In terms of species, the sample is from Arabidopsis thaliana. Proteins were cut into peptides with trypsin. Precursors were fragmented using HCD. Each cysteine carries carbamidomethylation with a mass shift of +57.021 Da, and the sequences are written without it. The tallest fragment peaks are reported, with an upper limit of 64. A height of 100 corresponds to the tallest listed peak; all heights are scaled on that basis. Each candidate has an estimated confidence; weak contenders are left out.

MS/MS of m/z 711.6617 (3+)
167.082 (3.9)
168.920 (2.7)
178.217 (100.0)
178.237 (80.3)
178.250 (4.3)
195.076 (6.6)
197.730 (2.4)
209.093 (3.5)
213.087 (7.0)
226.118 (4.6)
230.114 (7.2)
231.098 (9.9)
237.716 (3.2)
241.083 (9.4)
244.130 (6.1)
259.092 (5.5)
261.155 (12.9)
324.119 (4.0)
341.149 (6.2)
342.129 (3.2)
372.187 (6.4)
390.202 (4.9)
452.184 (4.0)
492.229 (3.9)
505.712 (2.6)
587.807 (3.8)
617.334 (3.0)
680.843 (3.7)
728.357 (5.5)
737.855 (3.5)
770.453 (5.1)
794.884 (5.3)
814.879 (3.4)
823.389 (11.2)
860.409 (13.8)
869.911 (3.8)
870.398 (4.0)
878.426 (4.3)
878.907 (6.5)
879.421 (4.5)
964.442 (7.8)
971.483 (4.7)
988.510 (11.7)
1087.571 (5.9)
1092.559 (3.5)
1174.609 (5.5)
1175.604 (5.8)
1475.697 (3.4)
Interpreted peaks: 860.409 (y7); 261.155 (y2); 988.510 (y8); 823.389 (y15^2); 231.098 (a2); 241.083 (b2-H2O); 878.907 (y16-NH3^2); 372.187 (y3-H2O); 244.130 (y2-NH3); 1087.571 (y9); 1175.604 (y10 13C); 259.092 (b2); 1174.609 (y10); 728.357 (y6-H2O); 794.884 (y14^2); 390.202 (y3); 971.483 (y8-NH3); 878.426 (y16-H2O^2); 587.807 (y10^2); 680.843 (y12^2); 737.855 (y13^2); 814.879 (y15-NH3^2); 342.129 (b3-H2O); 617.334 (y5)
First choice: EETQGNNGESVKNENLENK
Est. probability: 99%
Elemental formula: C84H137N27O38
Monoisotopic mass: 2131.9618 Da
Intensity explained: 36%
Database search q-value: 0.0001
Observed mass: 2131.963 Da